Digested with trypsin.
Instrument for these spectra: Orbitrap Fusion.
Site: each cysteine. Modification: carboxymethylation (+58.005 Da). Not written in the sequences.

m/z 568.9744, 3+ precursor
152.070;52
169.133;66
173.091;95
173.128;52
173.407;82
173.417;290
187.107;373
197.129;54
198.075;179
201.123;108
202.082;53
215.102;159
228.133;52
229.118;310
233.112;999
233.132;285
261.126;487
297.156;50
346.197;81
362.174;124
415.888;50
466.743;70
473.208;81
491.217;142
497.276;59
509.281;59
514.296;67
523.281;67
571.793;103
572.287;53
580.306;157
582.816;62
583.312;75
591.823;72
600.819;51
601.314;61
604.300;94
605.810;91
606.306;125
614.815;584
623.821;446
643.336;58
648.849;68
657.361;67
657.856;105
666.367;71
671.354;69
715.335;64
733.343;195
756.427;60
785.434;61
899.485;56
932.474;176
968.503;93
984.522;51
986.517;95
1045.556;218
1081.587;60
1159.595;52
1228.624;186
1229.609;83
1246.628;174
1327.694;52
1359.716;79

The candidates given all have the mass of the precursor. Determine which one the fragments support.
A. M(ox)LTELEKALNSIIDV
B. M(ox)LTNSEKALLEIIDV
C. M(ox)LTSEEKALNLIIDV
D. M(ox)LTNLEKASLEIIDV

Option: A; peptide: M(ox)LTELEKALNSIIDV. Ion matches (b and y): 16 for A, 7 for B, 7 for C and 7 for D.

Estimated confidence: high, 99%
Labelled peaks: int(SI-CO) at 173.128, b2-CH4SO at 197.129, int(SI) at 201.123, int(NS) at 202.082, y2-H2O at 215.102, int(LN) at 228.133, int(ID) at 229.118, y2 at 233.112, a2 at 233.132, b2 at 261.126, y3 at 346.197, b3 at 362.174, b8 2+ at 466.743, b4-H2O at 473.208, b4 at 491.217, b9 2+ at 523.281, b10-NH3 2+ at 571.793, b10 2+ at 580.306, b5 at 604.300, b11-H2O 2+ at 614.815, b11 2+ at 623.821, y6-NH3 at 643.336, b12-H2O 2+ at 671.354, b6-H2O at 715.335, b6 at 733.343, b8 at 932.474, b9 at 1045.556, b10 at 1159.595, b11-H2O at 1228.624, b11-NH3 at 1229.609, b11 at 1246.628, b12 at 1359.716